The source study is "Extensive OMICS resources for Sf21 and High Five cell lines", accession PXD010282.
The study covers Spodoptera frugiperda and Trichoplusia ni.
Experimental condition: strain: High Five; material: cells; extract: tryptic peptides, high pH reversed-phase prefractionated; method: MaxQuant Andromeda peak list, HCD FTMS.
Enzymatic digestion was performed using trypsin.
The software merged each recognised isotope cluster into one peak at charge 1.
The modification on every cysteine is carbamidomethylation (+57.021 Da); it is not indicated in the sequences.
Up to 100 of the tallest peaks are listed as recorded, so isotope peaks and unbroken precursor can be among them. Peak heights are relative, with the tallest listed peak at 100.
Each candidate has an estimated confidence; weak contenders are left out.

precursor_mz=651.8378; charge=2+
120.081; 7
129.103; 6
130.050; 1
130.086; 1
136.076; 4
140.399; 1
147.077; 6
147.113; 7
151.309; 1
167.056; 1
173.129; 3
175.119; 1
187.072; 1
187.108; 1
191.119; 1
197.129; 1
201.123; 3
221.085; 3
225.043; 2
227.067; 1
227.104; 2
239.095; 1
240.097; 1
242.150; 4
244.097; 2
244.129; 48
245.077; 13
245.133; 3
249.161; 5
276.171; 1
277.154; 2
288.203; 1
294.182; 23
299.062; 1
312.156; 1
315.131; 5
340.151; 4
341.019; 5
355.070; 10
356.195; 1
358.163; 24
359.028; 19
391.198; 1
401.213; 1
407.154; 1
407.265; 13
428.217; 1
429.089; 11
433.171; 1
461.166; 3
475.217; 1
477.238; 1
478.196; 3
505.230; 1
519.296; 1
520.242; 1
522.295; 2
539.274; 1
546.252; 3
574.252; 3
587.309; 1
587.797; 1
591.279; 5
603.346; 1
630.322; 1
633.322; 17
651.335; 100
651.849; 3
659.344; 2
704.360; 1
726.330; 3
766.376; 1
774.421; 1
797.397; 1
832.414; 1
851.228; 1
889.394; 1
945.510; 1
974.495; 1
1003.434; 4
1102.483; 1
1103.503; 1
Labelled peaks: 130.050 = y1-NH3+, 136.076 = immonium Y, 147.077 = y1+, 227.104 = y2-NH3+, 244.129 = y2+, 245.133 = y2+ 13C, 249.161 = a2+, 277.154 = b2+, 315.131 = int(NEA), 356.195 = int(QLN), 391.198 = b3+, 407.154 = int(YNE), 428.217 = int(NEAI), 478.196 = int(YNEA), 520.242 = b4+, 574.252 = b5-NH3+, 591.279 = b5+, 704.360 = b6+, 832.414 = b7+, 945.510 = b8+
Top hit: LYNEAIQLNPQ 0.99
Modified residues: none
Molecular formula: C58H91N15O19
Theoretical neutral mass: 1301.6616 Da
Error: -0.4 ppm
Matched intensity: 22%
Neutral mass: 1301.661 Da
Cleavage: one end was not made by the enzyme